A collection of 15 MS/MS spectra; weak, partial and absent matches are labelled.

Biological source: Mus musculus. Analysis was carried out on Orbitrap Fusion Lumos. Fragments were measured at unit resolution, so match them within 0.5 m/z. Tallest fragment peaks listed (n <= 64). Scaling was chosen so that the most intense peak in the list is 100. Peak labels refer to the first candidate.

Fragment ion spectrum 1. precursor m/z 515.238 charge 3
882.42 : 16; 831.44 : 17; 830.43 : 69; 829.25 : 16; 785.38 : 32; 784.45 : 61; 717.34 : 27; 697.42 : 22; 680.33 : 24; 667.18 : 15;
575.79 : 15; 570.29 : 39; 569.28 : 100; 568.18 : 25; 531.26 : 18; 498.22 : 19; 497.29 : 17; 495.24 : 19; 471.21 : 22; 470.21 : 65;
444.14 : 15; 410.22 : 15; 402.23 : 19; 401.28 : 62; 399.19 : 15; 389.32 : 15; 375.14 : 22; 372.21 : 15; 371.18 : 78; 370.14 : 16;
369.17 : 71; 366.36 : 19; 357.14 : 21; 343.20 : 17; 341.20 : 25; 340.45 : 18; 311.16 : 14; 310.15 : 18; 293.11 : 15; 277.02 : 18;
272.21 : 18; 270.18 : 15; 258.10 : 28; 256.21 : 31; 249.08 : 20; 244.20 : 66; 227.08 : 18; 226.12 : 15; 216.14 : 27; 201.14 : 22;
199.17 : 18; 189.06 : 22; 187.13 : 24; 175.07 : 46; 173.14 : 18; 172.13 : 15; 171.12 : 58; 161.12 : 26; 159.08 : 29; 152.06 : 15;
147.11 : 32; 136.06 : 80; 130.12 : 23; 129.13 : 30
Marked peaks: 161.12 is a(2), 171.12 is b(2)-H2O, 175.07 is y(1), 189.06 is b(2), 258.10 is b(3)-H2O, 357.14 is b(4)-H2O, 375.14 is b(4) or b(8)++, 401.28 is y(3), 402.23 is y(3) isotope, 444.14 is b(5)-H2O, 470.21 is y(4)-H3PO4, 471.21 is y(4)-H3PO4 isotope, 498.22 is y(8)++, 531.26 is b(6)-H2O, 568.18 is y(4), 569.28 is y(5)-H3PO4, 570.29 is y(5)-H3PO4 isotope, 667.18 is y(5), 697.42 is y(6)-H3PO4, 882.42 is y(7)
Possible sequences:
1) TSSVSSISQVS[Phospho]PER (99%)
Calculated mass: 1542.6927 Da

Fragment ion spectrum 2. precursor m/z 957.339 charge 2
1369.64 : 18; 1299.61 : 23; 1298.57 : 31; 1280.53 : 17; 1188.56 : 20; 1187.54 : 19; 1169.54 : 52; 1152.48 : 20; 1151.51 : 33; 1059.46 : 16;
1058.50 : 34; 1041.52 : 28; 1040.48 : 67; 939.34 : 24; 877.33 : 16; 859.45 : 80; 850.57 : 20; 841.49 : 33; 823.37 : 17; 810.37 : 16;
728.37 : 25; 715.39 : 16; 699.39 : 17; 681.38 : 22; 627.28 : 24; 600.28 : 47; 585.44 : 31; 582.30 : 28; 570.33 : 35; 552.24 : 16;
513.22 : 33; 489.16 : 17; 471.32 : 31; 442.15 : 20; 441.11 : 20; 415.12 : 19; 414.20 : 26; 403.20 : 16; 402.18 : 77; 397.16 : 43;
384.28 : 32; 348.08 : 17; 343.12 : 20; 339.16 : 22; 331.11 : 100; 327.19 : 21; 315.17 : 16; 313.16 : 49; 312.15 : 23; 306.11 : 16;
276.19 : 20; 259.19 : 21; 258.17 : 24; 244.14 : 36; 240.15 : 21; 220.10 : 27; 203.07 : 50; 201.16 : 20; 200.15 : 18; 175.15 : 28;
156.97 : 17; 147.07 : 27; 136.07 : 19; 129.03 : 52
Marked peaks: 129.03 is y(1)-H2O, 147.07 is y(1), 175.15 is a(2), 203.07 is b(2), 258.17 is y(2)-H2O, 276.19 is y(2), 313.16 is b(3)-H2O, 331.11 is b(3), 384.28 is b(4)-H2O, 402.18 is b(4), 403.20 is b(4) isotope, 489.16 is y(5)-H3PO4, 513.22 is b(5)-H2O, 699.39 is b(7)-H2O
Possible sequences:
1) SDQAEEGGS[Phospho]EKEGSS[Phospho]EK (50%)
2) SDQAEEGGS[Phospho]EKEGS[Phospho]SEK (35%)
3) SDQAEEGGSEKEGS[Phospho]S[Phospho]EK (10%)

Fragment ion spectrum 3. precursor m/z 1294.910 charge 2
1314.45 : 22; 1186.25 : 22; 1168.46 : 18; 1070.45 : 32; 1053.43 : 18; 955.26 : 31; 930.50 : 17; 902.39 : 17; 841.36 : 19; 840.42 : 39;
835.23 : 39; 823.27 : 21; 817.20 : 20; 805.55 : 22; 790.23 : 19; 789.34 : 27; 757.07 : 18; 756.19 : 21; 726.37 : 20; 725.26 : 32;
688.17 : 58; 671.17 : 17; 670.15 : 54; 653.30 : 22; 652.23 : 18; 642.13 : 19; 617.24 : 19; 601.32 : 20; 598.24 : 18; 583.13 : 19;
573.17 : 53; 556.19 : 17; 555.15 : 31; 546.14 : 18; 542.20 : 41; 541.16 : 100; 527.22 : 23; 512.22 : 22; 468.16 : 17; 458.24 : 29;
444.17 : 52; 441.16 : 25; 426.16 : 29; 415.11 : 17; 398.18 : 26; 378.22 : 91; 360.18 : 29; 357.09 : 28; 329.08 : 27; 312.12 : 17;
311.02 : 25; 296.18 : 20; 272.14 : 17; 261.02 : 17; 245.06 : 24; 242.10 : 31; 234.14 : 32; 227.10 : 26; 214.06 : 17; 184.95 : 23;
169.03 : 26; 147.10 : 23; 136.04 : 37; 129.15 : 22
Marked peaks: 129.15 is y(1)-H2O, 136.04 is immonium Y, 147.10 is y(1), 184.95 is b(2)-H3PO4, 234.14 is y(2), 242.10 is b(3)-H3PO4, 329.08 is b(4)-H3PO4, 360.18 is y(4)-H2O, 378.22 is y(4), 444.17 is b(5)-H3PO4, 541.16 is y(5), 573.17 is b(6)-H3PO4, 642.13 is y(11)++, 653.30 is b(6)-H2O, 688.17 is b(7)-H3PO4, 725.26 is y(7)-H3PO4, 823.27 is y(7), 835.23 is b(8)-H3PO4, 840.42 is y(8)-H3PO4, 841.36 is y(8)-H3PO4 isotope, 902.39 is y(15)++, 955.26 is y(9)-H3PO4, 1053.43 is y(9), 1070.45 is y(10)-H3PO4, 1168.46 is y(10), 1314.45 is y(12)-H3PO4
Possible sequences:
1) DS[Phospho]GSDEDFLMEDDDDS[Phospho]DYGSSK (40%)
2) DSGS[Phospho]DEDFLMEDDDDS[Phospho]DYGSSK (35%)
3) DSGS[Phospho]DEDFLMEDDDDSDYGS[Phospho]SK (10%)
4) DS[Phospho]GSDEDFLMEDDDDSDYGS[Phospho]SK (10%)

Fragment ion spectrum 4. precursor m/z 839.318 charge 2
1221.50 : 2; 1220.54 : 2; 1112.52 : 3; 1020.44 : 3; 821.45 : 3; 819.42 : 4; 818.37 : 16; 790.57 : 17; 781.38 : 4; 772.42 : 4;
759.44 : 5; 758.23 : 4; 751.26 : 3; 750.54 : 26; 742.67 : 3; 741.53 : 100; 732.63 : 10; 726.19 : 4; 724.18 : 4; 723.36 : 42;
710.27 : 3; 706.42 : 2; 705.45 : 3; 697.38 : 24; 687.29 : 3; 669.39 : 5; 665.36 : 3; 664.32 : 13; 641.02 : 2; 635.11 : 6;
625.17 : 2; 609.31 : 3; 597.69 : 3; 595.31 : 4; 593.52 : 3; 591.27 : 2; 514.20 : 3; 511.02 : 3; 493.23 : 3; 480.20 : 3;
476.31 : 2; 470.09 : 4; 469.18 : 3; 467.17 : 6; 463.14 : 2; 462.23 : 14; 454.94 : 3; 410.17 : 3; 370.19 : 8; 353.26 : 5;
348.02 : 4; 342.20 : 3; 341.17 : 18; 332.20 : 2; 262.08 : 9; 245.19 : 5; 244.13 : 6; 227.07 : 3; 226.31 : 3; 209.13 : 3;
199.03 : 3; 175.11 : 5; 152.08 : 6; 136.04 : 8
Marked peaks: 175.11 is y(1), 244.13 is y(2)-H2O, 262.08 is y(2), 370.19 is b(4)-H3PO4, 462.23 is y(4), 463.14 is y(4) isotope, 467.17 is b(5)-H3PO4, 493.23 is y(9)++, 595.31 is b(6)-H3PO4, 790.57 is precursor-H3PO4++, 818.37 is y(8), 819.42 is y(8) isotope, 1112.52 is y(11)-H3PO4
Possible sequences:
1) S[Phospho]GSRPQS[Phospho]PSGDAESR (50%)
2) SGS[Phospho]RPQS[Phospho]PSGDAESR (45%)

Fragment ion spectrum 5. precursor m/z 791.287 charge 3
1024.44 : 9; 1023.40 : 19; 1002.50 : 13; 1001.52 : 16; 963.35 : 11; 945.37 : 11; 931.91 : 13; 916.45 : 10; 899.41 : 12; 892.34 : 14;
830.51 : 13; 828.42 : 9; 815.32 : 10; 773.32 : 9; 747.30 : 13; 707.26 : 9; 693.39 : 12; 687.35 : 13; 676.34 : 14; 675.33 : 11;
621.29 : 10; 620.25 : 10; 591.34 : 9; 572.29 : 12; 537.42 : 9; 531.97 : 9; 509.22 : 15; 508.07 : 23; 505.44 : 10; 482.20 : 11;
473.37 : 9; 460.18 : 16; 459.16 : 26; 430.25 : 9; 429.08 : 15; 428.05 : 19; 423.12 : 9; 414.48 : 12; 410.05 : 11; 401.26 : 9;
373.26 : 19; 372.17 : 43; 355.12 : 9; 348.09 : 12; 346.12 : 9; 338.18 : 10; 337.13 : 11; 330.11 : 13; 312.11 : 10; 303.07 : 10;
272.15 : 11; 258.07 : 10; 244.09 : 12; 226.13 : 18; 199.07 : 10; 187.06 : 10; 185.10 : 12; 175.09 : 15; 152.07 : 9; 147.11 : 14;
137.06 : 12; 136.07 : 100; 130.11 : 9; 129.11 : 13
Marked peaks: no assignments
Possible sequences: unidentified

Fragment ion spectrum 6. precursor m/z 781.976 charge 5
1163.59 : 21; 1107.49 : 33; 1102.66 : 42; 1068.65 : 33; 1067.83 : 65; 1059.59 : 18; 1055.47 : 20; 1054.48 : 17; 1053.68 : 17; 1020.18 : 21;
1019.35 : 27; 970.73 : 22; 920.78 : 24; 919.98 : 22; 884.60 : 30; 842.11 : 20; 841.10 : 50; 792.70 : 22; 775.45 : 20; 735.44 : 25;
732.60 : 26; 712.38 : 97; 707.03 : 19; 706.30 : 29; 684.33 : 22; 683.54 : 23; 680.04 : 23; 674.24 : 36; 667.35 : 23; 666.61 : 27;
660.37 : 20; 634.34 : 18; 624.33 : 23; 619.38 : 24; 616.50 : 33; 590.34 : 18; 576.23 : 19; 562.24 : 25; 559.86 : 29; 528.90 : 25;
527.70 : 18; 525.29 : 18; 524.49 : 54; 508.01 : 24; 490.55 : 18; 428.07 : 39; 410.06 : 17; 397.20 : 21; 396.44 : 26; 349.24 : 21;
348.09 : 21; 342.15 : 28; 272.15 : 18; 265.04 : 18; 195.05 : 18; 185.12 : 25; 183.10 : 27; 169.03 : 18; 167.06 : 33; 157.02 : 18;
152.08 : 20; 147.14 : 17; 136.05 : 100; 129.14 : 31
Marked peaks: no assignments
Possible sequences: no confident match

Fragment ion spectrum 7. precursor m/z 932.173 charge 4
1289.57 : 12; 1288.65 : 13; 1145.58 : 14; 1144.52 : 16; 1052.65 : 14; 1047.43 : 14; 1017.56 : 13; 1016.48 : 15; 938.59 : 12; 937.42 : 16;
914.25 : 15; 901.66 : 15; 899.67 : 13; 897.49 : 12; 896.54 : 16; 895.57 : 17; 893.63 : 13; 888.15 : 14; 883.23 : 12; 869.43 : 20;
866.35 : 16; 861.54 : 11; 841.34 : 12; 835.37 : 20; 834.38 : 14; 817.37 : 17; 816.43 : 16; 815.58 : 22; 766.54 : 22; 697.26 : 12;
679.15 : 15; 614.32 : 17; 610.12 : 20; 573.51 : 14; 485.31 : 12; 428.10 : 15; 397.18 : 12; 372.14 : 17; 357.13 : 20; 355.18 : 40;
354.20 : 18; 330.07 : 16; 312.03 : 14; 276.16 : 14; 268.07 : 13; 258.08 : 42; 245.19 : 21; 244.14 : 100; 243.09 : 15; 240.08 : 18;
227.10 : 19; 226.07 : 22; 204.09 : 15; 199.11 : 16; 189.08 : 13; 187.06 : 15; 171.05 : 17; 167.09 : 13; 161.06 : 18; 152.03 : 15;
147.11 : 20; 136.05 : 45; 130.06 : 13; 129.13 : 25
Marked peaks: 129.13 is y(1)-H2O, 147.11 is y(1), 161.06 is a(2), 171.05 is b(2)-H2O, 189.08 is b(2), 244.14 is y(2), 258.08 is b(3)-H2O, 276.16 is b(3), 354.20 is y(3)-H2O, 355.18 is y(3)-NH3, 357.13 is b(4)-H2O, 372.14 is y(3), 485.31 is y(4), 614.32 is y(5), 815.58 is y(15)++, 869.43 is b(8), 888.15 is y(18)-H3PO4++, 895.57 is y(8), 901.66 is y(17)++, 937.42 is y(18)++, 1016.48 is b(9), 1144.52 is b(10), 1145.58 is b(10) isotope, 1288.65 is b(12), 1289.57 is b(12) isotope
Possible sequences:
1) TSSVVEEHFQGSAS[Phospho]PTEAATPAAGDRS[Phospho]PALEIQPK (75%)
2) TSSVVEEHFQGS[Phospho]ASPTEAATPAAGDRS[Phospho]PALEIQPK (10%)
3) TSSVVEEHFQGSASPT[Phospho]EAATPAAGDRS[Phospho]PALEIQPK (5%)

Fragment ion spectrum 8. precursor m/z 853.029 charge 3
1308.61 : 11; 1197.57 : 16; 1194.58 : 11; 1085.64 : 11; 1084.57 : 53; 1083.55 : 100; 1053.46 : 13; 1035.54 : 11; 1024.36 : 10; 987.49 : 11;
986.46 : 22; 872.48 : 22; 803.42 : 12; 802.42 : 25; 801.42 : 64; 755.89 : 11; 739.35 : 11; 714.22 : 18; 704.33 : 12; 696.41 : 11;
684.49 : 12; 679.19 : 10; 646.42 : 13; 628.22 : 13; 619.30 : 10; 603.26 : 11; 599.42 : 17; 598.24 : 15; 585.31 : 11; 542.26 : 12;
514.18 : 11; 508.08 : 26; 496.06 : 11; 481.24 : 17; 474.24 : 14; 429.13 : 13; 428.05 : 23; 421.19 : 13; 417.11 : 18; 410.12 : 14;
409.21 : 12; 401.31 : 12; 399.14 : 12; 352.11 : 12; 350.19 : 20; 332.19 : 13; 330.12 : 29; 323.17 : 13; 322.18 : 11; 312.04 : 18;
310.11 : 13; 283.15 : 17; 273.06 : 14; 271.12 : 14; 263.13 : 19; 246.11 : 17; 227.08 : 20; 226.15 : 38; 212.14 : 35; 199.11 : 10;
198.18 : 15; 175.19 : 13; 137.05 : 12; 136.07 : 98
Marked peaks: no assignments
Possible sequences: unknown

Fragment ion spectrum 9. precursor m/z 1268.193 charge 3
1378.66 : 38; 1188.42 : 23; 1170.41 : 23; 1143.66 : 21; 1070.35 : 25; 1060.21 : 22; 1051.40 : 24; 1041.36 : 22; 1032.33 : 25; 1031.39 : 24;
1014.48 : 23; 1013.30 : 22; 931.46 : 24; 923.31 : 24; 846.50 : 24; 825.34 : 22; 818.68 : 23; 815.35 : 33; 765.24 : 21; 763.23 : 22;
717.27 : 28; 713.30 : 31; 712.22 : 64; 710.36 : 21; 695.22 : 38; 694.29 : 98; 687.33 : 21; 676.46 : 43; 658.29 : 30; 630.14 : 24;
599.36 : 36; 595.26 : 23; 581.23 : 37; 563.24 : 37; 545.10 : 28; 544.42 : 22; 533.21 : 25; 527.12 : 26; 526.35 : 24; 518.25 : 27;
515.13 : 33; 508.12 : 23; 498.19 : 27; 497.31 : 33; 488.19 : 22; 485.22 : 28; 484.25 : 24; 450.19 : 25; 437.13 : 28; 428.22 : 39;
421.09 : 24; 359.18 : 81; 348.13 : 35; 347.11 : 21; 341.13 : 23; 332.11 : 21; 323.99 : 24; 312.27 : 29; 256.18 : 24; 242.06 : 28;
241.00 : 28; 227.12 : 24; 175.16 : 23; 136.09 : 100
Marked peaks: no assignments
Possible sequences: not identified

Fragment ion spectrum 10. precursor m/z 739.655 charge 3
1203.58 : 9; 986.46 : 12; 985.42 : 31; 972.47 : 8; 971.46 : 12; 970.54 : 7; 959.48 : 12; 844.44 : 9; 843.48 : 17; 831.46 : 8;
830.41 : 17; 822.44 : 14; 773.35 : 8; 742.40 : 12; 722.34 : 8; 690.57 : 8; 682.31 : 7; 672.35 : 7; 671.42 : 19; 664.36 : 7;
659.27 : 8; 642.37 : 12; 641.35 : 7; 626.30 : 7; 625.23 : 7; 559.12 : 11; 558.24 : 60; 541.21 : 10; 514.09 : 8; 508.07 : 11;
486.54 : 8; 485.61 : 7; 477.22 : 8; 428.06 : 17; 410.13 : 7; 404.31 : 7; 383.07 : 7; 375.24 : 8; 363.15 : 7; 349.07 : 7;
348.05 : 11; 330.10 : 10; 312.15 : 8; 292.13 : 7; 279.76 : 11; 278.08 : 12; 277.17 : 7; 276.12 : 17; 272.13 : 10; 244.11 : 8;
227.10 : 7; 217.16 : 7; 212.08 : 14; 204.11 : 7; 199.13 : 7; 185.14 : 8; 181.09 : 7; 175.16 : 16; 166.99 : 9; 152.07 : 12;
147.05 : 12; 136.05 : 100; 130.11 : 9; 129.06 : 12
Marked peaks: 136.05 is immonium Y, 175.16 is y(1), 181.09 is b(2)-H2O, 199.13 is b(2), 272.13 is y(2)-H2O, 278.08 is b(3)-H2O, 279.76 is y(5)++, 404.31 is y(3), 477.22 is y(9)-H2O++, 486.54 is y(9)++, 541.21 is y(5)-NH3, 558.24 is y(5), 559.12 is y(5) isotope, 664.36 is b(6)-H2O, 671.42 is y(6), 672.35 is y(6) isotope, 682.31 is b(6), 742.40 is y(7), 822.44 is b(8)-H3PO4, 843.48 is y(8), 844.44 is y(8) isotope, 971.46 is y(9), 972.47 is y(9) isotope, 985.42 is b(9)-H3PO4, 986.46 is b(9)-H3PO4 isotope
Possible sequences:
1) TPPQEET[Phospho]GYYQTALPGNDR (65%)
2) TPPQEETGYY[Phospho]QTALPGNDR (20%)
3) T[Phospho]PPQEETGYYQTALPGNDR (10%)

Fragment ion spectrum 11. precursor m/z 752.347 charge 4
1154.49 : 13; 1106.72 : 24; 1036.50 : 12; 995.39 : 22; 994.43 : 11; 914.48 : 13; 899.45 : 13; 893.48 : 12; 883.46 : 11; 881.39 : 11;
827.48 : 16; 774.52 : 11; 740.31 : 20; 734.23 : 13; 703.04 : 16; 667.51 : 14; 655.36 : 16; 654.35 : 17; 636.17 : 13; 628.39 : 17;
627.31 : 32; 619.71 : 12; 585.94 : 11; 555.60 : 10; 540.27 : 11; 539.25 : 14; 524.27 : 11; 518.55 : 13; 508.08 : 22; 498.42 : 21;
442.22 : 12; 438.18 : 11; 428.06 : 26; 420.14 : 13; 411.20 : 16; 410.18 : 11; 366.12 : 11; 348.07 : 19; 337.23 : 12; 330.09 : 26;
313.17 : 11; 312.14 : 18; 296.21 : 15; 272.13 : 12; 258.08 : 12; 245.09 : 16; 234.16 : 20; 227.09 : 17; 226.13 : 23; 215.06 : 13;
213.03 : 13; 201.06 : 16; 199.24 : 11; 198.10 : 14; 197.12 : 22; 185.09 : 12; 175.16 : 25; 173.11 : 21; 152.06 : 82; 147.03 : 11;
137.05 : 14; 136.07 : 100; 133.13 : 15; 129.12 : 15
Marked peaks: 175.16 is y(1), 197.12 is b(2)-H2O, 215.06 is b(2), 296.21 is b(3)-H2O, 312.14 is y(2), 411.20 is y(3) or b(4), 539.25 is b(5), 540.27 is y(4), 627.31 is y(5), 628.39 is y(5) isotope, 740.31 is y(6) or b(14)++, 827.48 is y(7), 881.39 is b(9), 914.48 is y(8), 1106.72 is y(20)-H3PO4++ or y(19)++
Possible sequences:
1) LTVPQGTPSVQQDKSDES[Phospho]DSSLSEVHR (25%)
2) LTVPQGTPSVQQDKS[Phospho]DESDSSLSEVHR (25%)
3) LTVPQGT[Phospho]PSVQQDKSDESDSSLSEVHR (20%)
4) LTVPQGTPSVQQDKSDESDS[Phospho]SLSEVHR (15%)
5) something unlisted (15%)

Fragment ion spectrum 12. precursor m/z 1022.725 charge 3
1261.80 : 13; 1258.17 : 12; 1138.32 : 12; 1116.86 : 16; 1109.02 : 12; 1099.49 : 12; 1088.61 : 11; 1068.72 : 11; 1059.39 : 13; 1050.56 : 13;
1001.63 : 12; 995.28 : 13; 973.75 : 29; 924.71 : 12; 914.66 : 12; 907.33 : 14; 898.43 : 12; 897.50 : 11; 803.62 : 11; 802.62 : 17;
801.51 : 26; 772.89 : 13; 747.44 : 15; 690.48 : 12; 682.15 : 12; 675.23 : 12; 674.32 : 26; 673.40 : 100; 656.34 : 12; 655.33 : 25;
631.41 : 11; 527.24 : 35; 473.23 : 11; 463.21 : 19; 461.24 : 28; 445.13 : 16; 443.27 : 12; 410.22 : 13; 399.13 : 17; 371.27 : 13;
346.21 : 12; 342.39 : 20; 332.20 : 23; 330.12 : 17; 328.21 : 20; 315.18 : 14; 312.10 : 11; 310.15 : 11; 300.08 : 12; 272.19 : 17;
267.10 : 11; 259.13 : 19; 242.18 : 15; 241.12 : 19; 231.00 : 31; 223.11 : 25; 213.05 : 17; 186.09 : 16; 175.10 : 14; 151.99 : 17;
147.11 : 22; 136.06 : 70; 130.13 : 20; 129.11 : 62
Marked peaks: 129.11 is y(1)-H2O, 136.06 is immonium Y, 147.11 is y(1), 231.00 is a(2) or y(4)++, 241.12 is b(2)-H2O, 259.13 is b(2), 315.18 is y(3)-NH3, 332.20 is y(3), 346.21 is b(3), 443.27 is y(4)-H2O, 461.24 is y(4), 655.33 is y(6)-H2O, 673.40 is y(6), 674.32 is y(6) isotope, 682.15 is y(12)++, 747.44 is b(12)-H3PO4++, 772.89 is y(14)-H3PO4++, 801.51 is y(7), 802.62 is y(7) isotope, 897.50 is y(8)-NH3, 914.66 is y(8), 1001.63 is y(9), 1261.80 is y(11)
Possible sequences:
1) EESYES[Phospho]S[Phospho]GEHES[Phospho]LTMESLKPDEGKK (65%)
2) EES[Phospho]YESS[Phospho]GEHES[Phospho]LTMESLKPDEGKK (10%)
3) EESYES[Phospho]S[Phospho]GEHESLT[Phospho]MESLKPDEGKK (5%)
4) something unlisted (20%)

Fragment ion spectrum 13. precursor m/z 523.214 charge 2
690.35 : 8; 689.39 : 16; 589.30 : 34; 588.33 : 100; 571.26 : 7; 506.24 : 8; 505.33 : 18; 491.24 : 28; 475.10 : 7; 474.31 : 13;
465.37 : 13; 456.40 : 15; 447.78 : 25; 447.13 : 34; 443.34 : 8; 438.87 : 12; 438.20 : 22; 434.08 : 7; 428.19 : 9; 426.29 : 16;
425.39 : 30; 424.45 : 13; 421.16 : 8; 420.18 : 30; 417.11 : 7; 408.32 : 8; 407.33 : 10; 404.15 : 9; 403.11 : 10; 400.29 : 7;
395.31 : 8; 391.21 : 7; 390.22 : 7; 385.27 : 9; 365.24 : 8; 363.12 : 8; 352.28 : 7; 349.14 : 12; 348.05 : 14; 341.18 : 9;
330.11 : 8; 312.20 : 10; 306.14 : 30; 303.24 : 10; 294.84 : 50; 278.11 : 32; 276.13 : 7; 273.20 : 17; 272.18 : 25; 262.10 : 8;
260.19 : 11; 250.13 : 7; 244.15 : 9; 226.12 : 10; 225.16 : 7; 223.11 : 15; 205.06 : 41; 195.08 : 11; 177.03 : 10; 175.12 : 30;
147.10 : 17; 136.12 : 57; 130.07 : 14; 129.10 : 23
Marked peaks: no assignments
Possible sequences: no confident match

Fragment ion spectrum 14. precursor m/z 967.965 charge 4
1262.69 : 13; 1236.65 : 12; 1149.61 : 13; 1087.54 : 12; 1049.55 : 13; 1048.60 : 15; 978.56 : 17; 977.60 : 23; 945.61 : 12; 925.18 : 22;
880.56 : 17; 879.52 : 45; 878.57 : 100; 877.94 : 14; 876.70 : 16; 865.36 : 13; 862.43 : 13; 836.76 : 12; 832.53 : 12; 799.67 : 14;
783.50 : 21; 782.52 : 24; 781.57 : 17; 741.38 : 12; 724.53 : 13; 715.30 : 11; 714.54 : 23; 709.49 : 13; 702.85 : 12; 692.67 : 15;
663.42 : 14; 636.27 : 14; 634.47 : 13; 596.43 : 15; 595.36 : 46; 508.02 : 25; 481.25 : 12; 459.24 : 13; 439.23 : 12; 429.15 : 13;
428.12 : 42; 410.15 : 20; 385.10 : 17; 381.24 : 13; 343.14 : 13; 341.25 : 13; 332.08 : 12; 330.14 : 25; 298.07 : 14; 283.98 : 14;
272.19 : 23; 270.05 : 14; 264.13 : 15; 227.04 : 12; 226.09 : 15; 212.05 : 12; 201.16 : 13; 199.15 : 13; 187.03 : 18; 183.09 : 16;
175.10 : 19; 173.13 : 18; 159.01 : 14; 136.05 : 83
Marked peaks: no assignments
Possible sequences: no peptide assigned

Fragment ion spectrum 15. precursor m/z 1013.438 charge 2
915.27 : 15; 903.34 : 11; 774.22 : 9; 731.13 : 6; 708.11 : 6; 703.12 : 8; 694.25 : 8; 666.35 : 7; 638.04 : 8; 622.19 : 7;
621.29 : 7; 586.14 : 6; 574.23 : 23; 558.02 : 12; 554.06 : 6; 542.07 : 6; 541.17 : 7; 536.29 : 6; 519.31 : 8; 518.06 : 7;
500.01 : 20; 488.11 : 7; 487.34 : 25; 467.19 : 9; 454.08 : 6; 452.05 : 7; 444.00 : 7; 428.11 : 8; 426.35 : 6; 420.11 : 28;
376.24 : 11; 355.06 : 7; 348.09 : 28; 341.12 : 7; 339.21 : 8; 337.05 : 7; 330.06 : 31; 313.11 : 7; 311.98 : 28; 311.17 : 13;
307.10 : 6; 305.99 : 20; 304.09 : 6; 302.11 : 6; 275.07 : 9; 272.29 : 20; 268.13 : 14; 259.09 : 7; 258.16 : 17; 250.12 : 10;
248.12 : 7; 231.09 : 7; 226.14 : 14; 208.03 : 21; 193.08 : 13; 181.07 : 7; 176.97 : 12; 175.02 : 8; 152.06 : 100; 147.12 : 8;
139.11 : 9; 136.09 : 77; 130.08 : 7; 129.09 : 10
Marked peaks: 129.09 is y(1)-H2O, 147.12 is y(1), 258.16 is y(2)-NH3, 268.13 is b(3)-H3PO4, 275.07 is y(2), 339.21 is b(4)-H3PO4, 348.09 is b(3)-H2O, 467.19 is b(5)-H3PO4, 487.34 is y(4), 554.06 is b(6)-H3PO4, 574.23 is y(5), 703.12 is y(6), 774.22 is y(7), 903.34 is y(8)
Possible sequences:
1) S[Phospho]PTAQSPTSSVEAESPDQK (65%)
2) SPTAQS[Phospho]PTSSVEAESPDQK (20%)
3) something unlisted (15%)